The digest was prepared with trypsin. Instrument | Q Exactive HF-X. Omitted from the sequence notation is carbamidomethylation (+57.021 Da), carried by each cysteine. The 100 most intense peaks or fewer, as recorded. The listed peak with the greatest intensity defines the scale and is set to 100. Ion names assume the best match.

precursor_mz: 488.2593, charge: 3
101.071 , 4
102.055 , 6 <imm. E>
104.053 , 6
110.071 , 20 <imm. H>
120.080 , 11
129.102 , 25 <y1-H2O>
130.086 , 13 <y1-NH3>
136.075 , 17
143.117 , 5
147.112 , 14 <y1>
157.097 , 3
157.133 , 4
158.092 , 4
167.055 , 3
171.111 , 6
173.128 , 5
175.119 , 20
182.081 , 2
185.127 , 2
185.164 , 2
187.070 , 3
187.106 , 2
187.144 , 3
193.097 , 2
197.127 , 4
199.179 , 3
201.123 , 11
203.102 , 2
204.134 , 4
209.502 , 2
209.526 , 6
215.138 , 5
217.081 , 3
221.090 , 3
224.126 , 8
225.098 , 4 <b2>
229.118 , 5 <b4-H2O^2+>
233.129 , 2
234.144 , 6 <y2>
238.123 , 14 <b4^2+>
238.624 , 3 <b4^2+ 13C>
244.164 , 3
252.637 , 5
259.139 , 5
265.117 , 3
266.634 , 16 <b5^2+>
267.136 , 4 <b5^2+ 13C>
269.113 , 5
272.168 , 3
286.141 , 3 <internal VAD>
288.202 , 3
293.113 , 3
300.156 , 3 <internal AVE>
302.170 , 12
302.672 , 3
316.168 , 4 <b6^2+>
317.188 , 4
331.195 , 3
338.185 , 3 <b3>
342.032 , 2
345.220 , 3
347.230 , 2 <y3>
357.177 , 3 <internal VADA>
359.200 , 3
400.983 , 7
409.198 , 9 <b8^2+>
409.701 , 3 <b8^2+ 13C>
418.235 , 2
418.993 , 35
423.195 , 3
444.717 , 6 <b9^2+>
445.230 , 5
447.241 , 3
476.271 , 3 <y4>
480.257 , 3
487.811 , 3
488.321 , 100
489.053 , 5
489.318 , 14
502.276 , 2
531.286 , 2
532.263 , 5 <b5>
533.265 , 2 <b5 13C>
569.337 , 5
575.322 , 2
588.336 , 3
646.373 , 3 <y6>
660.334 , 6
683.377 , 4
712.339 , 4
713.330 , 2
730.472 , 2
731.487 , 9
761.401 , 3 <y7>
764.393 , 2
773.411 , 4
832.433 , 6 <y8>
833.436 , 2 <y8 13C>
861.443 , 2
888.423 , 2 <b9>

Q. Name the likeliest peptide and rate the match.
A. HSLHGVADAVELSK, probability 0.99

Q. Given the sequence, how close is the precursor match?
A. The m/z should be 488.2598 in theory, so the error is -1.0 ppm.

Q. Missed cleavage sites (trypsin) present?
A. None present.

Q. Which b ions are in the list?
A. b2, b3, b4, b5, b6, b8 and b9.

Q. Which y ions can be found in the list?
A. y1, y2, y3, y4, y6, y7 and y8.